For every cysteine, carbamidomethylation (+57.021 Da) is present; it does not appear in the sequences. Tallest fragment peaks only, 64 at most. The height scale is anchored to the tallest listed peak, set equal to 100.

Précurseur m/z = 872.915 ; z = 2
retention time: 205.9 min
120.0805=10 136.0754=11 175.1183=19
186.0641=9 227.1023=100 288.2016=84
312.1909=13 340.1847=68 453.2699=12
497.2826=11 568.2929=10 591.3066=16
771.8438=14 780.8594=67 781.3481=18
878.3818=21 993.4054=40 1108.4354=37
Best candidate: LAPEILDN(deam)GDDTSDIR
Confidence in the match: very likely, 90%
Modifications: deamidation on N8 | Formula: C72H117N19O31 | Explained intensity: 87% | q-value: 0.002 | From protein: Calponin-homology (CH) domain-containing protein (TRIADDRAFT_62084, B3SCS9)
Interpreted peaks:
175.1183 → y1
288.2016 → y2
591.3066 → y5
878.3818 → y8
993.4054 → y9
1108.4354 → y10
780.8594 → y14 2+
771.8438 → y14-H2O 2+
227.1023 → internal-PE
340.1847 → internal-PEI
453.2699 → internal-PEIL
568.2929 → internal-PEILD

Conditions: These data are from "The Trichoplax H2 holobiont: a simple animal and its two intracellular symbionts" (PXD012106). organism=Trichoplax sp. H2. Recorded for this sample: material: whole animals. Peptides were generated by digestion with trypsin. Instrument used: Q Exactive. Fragmentation used: HCD.